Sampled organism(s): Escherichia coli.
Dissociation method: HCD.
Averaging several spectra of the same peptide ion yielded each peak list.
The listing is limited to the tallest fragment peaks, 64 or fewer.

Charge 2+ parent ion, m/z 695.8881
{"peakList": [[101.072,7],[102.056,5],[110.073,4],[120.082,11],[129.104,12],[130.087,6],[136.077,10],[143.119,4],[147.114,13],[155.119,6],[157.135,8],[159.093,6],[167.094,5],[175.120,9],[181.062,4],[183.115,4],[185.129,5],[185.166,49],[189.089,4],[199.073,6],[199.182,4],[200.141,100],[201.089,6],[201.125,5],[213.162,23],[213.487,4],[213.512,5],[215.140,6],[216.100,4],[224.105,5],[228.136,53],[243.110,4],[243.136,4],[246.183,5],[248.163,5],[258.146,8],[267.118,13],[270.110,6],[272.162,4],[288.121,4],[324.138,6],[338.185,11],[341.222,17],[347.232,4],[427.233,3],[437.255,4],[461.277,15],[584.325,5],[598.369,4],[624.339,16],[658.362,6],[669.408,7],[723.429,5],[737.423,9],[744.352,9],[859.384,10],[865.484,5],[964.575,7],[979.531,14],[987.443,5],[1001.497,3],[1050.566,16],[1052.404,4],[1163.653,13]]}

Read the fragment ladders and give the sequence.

The precursor at m/z 695.8881, charge 2+, has a neutral mass of 1389.762 Da.

y series from the C-terminal end, starting value H2O + H+ (19.018):
y1 147.114: +128.096 = K
y2 246.183: +99.069 = V
y4 461.277: +215.094 = a mass that would fit N + T, or Q + S
y5 624.339: +163.062 = Y
y6 737.423: +113.084 = L/I
y7 865.484: +128.061 = Q
y8 979.531: +114.047 = N
y9 1050.566: +71.035 = A
y10 1163.653: +113.087 = L/I
Step from the final y ion to the whole peptide (MH+): 227.12 = a mass that would fit L/I + N, or Q + V

Starting from a proton (1.007), the b series reads from the N-terminus:
b2 228.136: +227.129 = a mass that would fit A + R, or L/I + N, or Q + V
b3 341.222: +113.086 = L/I

That gives <227.129>LANQLY<215.094>VK; these steps do not settle the rest. Any L could be I.

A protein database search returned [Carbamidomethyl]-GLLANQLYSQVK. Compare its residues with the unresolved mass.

[Carbamidomethyl]-GL weighs 227.127, for the gap of 227.129.
SQ weighs 215.091, for the gap of 215.094.
The whole peptide comes to 1389.762 Da, against 1389.762 measured.

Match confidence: 99%
Annotated peaks:
mz,ion
147.11,y1+
246.18,y2+
461.28,y4+
624.34,y5+
737.42,y6+
865.48,y7+
979.53,y8+
1050.57,y9+
1163.65,y10+
228.14,b2+
341.22,b3+
129.10,y1-H2O+
130.09,y1-NH3+
200.14,a2+
157.14,internal LA-CO
185.13,internal LA
216.10,internal SQ
243.11,internal NQ
427.23,internal LANQ
101.07,imm. Q
136.08,imm. Y